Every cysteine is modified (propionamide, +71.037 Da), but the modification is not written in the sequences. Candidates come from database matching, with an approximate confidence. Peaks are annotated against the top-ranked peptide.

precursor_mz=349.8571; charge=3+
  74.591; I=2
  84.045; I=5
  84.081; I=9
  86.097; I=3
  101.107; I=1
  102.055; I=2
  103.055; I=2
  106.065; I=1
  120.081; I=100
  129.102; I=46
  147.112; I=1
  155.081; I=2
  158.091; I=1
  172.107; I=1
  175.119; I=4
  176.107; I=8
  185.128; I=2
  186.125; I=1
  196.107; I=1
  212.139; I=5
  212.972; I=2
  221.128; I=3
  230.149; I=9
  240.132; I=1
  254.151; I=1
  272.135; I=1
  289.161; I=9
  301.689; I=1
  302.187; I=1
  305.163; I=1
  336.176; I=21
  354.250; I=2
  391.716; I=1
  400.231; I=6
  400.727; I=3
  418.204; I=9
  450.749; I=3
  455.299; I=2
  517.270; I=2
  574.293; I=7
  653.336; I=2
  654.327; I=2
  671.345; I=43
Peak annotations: 84.045 = imm. E-H2O, 84.081 = imm. K-NH3, 101.107 = imm. K, 102.055 = imm. E, 120.081 = imm. F, 155.081 = int. PG, 158.091 = y1-NH3, 175.119 = y1, 212.139 = int. TK-H2O, 221.128 = a2, 230.149 = int. TK, 254.151 = int. PGV, 272.135 = y2-NH3, 289.161 = y2, 336.176 = y6²⁺, 418.204 = y3, 450.749 = y8²⁺, 517.270 = y4, 574.293 = y5, 653.336 = y6-H2O, 671.345 = y6
Candidate sequences:
- FTKPGVENR | confident, 99%
Precursor mass error: -1.4 ppm | Bonds covered: 7 of 8 | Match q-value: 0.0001 | Organism: Bos taurus | Order not shown by the fragments: T2-K3

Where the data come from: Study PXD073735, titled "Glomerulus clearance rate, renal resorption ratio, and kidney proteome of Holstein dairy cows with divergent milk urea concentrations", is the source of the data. The sample analysed here came from Bos taurus. Sample details: strain: German Holstein; material: kidney cortex and medulla; medium: total mixed ration, 15% crude protein. The proteins were cleaved with trypsin. Instrument for these spectra: Q Exactive HF.